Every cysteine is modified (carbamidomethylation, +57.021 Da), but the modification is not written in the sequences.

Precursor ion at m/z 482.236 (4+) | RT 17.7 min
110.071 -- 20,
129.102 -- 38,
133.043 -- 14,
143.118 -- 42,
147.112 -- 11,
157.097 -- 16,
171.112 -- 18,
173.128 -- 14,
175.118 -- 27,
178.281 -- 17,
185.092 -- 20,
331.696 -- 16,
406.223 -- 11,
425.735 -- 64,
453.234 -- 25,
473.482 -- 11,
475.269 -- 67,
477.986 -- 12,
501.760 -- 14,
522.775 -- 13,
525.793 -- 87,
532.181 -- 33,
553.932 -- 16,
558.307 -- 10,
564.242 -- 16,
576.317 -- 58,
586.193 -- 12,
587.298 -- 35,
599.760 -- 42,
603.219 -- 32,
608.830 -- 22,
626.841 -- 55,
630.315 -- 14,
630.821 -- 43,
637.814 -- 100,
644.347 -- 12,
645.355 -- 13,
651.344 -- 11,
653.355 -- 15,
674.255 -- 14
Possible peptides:
#1 CQDQAATTTVSTPPHRR	high
Formula: C77H128N28O28S
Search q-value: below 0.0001
Protein match: Integral membrane protein GPR137 (GPR137, Q96N19)
Neutral mass: 1924.915 Da
Peak annotations:
m/z 525.793: y9^2
m/z 475.269: y8^2
m/z 425.735: y7^2
m/z 576.317: y10^2
m/z 626.841: y11^2
m/z 532.181: b4
m/z 603.219: b5
m/z 175.118: y1
m/z 110.071: immonium H
m/z 331.696: y5^2
m/z 653.355: y12-H2O^2
m/z 674.255: b6
m/z 133.043: a1
m/z 645.355: y5-NH3
m/z 586.193: b5-NH3

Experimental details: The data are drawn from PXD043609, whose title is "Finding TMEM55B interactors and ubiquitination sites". Taxon: Homo sapiens. Sample conditions: strain: U2OS; material: cells; genotype: overexpression of TMEM55B-GFP; extract: GFP immunoprecipitation, gel bands. Protease for the digest: trypsin. Spectra from Orbitrap Fusion Lumos, fragmentation method HCD.